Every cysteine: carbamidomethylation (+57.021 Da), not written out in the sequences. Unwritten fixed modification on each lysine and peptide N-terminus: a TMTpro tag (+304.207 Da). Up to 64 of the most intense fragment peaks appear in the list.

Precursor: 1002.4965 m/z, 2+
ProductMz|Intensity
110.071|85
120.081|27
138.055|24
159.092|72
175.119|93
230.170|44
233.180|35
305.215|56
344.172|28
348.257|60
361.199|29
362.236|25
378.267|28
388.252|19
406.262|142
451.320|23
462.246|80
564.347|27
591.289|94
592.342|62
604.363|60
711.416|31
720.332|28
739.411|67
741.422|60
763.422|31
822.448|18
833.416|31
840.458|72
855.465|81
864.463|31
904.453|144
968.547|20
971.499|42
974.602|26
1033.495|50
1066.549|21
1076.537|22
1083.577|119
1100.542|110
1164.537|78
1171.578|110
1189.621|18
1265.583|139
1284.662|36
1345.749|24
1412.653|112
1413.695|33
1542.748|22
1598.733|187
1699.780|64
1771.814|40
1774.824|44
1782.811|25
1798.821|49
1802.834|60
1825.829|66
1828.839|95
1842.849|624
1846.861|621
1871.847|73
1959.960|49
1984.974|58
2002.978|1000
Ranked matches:
- TWFTMEALEETWR (confidence 99%)
Calculated mass: 2002.9783 Da | Error: +0.1 ppm | Matched intensity: 36% | Neutral mass: 2002.978 Da | Cleavage: one end was not made by the enzyme
Peak assignments:
- F immonium, 120.081
- W immonium, 159.092
- y1, 175.119
- intact tag, 305.215
- y2-NH3, 344.172
- y2, 361.199
- a1, 378.267
- b1, 406.262
- y3, 462.246
- a2, 564.347
- y4, 591.289
- b2, 592.342
- a3, 711.416
- y5, 720.332
- b3, 739.411
- b4-H2O, 822.448
- y6, 833.416
- b4, 840.458
- y7, 904.453
- b5, 971.499
- y8, 1033.495
- b6, 1100.542
- y9, 1164.537
- b7, 1171.578
- y10, 1265.583
- b8, 1284.662
- y11, 1412.653
- b9, 1413.695
- b10, 1542.748
- y12, 1598.733

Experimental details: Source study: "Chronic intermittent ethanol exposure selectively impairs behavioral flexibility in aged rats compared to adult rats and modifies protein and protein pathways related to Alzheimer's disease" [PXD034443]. Source species: Rattus norvegicus. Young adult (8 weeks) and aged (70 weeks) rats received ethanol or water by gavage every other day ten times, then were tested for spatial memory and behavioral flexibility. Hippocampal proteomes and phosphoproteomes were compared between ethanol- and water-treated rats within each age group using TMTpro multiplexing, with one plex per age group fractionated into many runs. Sample details: material: hippocampus; time: aged (70 weeks old at start); tmt mix: ethanol gavage and water gavage rats; fraction: 7. Digestion: trypsin. Mass spectrometer: Q Exactive HF.